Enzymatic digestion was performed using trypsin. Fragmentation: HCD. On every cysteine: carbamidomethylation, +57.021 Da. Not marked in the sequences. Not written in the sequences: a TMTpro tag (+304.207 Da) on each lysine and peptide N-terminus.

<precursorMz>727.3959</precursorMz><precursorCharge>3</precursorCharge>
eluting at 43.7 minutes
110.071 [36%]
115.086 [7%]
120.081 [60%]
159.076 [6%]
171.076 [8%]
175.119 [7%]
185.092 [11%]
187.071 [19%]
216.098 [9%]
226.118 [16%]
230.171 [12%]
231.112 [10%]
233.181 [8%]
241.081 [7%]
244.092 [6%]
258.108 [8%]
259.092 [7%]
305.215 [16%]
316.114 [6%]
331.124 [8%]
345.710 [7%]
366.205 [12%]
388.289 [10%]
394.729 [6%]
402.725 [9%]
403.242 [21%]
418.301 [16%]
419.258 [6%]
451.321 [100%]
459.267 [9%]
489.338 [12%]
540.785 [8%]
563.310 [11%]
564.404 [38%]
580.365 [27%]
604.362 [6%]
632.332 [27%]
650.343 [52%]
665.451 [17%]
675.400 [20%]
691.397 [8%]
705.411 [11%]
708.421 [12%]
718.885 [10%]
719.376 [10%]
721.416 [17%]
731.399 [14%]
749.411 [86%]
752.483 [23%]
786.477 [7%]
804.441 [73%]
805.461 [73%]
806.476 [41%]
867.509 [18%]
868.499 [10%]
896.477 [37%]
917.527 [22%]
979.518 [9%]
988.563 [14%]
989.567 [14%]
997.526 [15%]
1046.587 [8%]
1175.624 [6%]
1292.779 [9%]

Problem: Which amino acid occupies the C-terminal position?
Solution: Lysine, K.

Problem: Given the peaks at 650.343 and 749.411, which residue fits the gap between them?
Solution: The two peaks differ by 99.068; this matches valine (V), residue mass 99.068.

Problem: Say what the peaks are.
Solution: 451.321 = y1, 564.404 = y2, 665.451 = y3, 752.483 = y4, 867.509 = y5, 419.258 = b1, 563.310 = b3, 650.343 = b4, 749.411 = b5, 896.477 = b6, 997.526 = b7, 632.332 = b4-H2O, 731.399 = b5-H2O, 979.518 = b7-H2O, 721.416 = a5, 216.098 = int(SQ), 244.092 = int(QD), 331.124 = int(SQD), 120.081 = imm. F, 305.215 = intact tag

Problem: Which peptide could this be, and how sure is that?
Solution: NGSSVFTTSQDSTLK
Confidence: 99%

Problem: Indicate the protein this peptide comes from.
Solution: Protein FAN (NSMAF, Q92636), residues 641 to 655.

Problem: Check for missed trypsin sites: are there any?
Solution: Zero missed sites.

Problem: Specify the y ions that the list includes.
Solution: y1, y2, y3, y4 and y5.